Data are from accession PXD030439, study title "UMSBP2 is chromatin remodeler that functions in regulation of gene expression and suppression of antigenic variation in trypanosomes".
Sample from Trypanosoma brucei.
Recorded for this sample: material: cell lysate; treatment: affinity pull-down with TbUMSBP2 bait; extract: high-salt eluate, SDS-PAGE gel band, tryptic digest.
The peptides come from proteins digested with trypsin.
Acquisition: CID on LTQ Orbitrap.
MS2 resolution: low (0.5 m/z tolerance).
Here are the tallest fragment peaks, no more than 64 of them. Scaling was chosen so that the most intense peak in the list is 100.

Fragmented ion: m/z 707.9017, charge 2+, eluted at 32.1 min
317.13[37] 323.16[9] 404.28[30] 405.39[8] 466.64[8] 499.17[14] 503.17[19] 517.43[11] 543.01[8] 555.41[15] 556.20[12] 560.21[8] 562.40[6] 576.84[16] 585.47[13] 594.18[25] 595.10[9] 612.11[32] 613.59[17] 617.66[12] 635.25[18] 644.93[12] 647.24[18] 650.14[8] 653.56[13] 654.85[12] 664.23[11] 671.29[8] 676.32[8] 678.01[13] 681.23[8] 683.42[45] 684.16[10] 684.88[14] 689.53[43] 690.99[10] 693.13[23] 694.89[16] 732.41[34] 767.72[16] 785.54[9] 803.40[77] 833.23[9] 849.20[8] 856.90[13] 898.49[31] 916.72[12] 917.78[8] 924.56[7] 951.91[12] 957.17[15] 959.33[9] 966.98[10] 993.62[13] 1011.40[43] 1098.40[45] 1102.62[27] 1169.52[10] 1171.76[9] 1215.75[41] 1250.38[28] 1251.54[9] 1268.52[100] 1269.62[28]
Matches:
1. AQIDALASQISAVK - 99%
PTMs: none
Elemental formula: C61H107N17O21
Calculated monoisotopic mass: 1413.7827 Da
Precursor error: +4.3 ppm
Explained intensity: 56%
Source protein: Lysine--tRNA ligase (Tb08.29O9.340, Q580G3)
Ion assignments:
1268.52 b13
803.40 y8
1098.40 b11
683.42 b7
1011.40 b10
1215.75 y12
317.13 y3
732.41 y7
612.11 b6
898.49 b9
404.28 y4
1269.62 b13 isotope
1102.62 y11
594.18 b6-H2O
499.17 b5
993.62 b10-H2O
916.72 y9
517.43 y5
1169.52 b12
595.10 b6-H2O isotope
405.39 y4 isotope
917.78 y9 isotope
543.01 y11-H2O 2+